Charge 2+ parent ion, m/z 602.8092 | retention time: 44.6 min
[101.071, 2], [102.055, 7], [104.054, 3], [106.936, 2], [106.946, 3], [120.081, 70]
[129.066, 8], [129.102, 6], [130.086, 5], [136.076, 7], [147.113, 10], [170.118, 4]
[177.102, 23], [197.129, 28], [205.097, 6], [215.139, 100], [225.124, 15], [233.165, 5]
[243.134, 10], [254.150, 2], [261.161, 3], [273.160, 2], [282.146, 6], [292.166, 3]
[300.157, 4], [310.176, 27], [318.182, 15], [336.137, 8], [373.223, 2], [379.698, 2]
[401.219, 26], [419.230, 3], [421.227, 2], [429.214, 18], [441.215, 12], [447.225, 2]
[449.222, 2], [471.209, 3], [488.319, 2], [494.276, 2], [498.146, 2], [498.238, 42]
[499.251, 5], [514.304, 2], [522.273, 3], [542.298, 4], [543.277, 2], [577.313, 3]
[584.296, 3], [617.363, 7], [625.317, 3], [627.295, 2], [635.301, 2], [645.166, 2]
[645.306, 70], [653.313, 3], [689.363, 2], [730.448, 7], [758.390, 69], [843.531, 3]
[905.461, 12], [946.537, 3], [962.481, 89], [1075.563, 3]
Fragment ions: [(215.139, "a2"), (962.481, "y8"), (645.306, "y5"), (120.081, "Imm-F"), (758.390, "y6"), (498.238, "y4"), (310.176, "y2"), (177.102, "internal GF-CO"), (429.214, "b4-H2O"), (225.124, "b2-H2O"), (318.182, "internal IGF"), (905.461, "y7"), (441.215, "y3"), (147.113, "y1"), (243.134, "b2"), (336.137, "internal FGM"), (136.076, "Imm-Y"), (102.055, "a1"), (282.146, "b3-H2O"), (205.097, "internal GF"), (129.102, "y1-H2O"), (233.165, "internal FL-CO"), (130.086, "y1-NH3"), (542.298, "b5-H2O"), (300.157, "b3"), (292.166, "y2-H2O"), (419.230, "a4"), (261.161, "internal FL"), (104.054, "Imm-M"), (1075.563, "y9"), (447.225, "b4"), (449.222, "internal LFGM"), (689.363, "b6-H2O"), (379.698, "y6++")]
Call: EIGFLFGMYK
Estimated confidence: 0.99
Modified residues: none | Formula: C59H85N11O14S | Share of listed intensity explained: 83% | Backbone bonds with an ion: 9 of 9 | From protein: Glutamate dehydrogenase (Celly_1066, F0REU0) | Position in protein: 173-182 | Taxon: Cellulophaga lytica | Neutral mass: 1203.604 Da | Residues whose order the peaks leave open: none

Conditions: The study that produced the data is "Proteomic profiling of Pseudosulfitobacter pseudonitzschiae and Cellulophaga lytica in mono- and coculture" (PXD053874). Species listed for the study: Cellulophaga lytica and Pseudosulfitobacter pseudonitzschiae. The sample: material: cells from agar colonies; medium: RMAR agar (1.2% agar). The peptides come from proteins digested with trypsin. Which instrument and fragmentation? Orbitrap Exploris 480 and HCD.